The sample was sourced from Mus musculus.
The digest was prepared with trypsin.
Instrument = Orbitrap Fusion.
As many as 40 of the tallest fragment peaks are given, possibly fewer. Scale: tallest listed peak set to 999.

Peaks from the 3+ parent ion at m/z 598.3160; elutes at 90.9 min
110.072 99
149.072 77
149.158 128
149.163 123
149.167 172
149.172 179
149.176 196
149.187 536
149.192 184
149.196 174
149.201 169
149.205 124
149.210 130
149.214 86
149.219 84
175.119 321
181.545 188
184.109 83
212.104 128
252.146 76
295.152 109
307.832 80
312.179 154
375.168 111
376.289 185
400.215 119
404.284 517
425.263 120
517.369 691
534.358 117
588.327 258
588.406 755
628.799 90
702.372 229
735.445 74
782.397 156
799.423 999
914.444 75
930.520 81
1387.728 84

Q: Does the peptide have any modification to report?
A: Yes. What should be reported: a TMTpro tag on the N-terminus and oxidation on M4.

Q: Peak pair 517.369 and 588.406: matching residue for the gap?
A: They sit 71.037 apart, and that matches alanine (A) (residue mass 71.037).

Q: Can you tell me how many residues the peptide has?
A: It contains 13 residues.

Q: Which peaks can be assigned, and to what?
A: y(1) at 175.12, y(2) at 312.18, y(3) at 425.26, y(4) at 588.33, y(5) at 702.37, y(6) at 799.42, y(6)++ at 400.22, y(7) at 914.44, b(1) at 404.28, b(2) at 517.37, b(3) at 588.41, b(4) at 735.45, y(2)-NH3 at 295.15, y(6)-NH3 at 782.40, b(7)-CH4SO at 930.52, a(1) at 376.29, internal PN-CO at 184.11, internal PN at 212.10, internal PNY at 375.17, imm H at 110.07

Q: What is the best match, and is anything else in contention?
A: [TMTpro]-VLAM[Oxidation]SGDPNYLHR
Probability correct: 99%
Competing matches: none in contention

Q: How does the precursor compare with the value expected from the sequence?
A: 0.0 ppm, based on a calculated m/z of 598.3160.